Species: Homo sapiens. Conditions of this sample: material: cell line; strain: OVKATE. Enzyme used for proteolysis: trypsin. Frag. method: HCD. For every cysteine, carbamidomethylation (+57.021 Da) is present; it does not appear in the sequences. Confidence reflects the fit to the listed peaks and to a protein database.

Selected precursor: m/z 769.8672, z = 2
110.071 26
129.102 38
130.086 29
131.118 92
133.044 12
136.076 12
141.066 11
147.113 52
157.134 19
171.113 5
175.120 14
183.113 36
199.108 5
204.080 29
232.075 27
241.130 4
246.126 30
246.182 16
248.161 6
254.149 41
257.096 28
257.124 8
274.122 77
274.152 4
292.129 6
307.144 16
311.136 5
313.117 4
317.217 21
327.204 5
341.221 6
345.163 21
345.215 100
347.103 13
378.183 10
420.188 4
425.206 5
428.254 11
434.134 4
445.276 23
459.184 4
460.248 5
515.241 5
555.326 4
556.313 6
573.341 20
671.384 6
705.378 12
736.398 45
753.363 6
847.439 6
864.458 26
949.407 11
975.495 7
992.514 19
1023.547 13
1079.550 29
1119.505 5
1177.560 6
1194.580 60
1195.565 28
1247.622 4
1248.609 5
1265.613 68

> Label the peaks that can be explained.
[(147.113, "y1"), (246.182, "y2"), (317.217, "y3"), (445.276, "y4"), (573.341, "y5"), (736.398, "y6"), (864.458, "y7"), (992.514, "y8"), (1079.550, "y9"), (1194.580, "y10"), (1265.613, "y11"), (274.122, "b2"), (345.163, "b3"), (129.102, "y1-18"), (130.086, "y1-17"), (428.254, "y4-17"), (556.313, "y5-17"), (847.439, "y7-17"), (975.495, "y8-17"), (1177.560, "y10-17"), (246.126, "a2"), (171.113, "internal AV"), (204.080, "internal CA-28"), (232.075, "internal CA"), (257.124, "internal QQ"), (292.129, "internal QY"), (347.103, "internal CAN[+0.9840]"), (420.188, "internal QQY"), (434.134, "internal CAN[+0.9840]S"), (459.184, "internal N[+0.9840]SQQ"), (133.044, "imm(C(cam))"), (136.076, "imm(Y)")]

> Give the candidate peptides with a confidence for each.
ICAN[+0.9840]SQQYQQAVK
Confidence in the match: 99%
Other candidates: none found

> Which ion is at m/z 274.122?
The annotation at m/z 274.122 is b2, which stands for the first 2 residues (IC), charge 1+.

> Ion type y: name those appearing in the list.
y1, y2, y3, y4, y5, y6, y7, y8, y9, y10 and y11.

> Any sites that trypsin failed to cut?
Zero.

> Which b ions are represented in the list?
b2 and b3.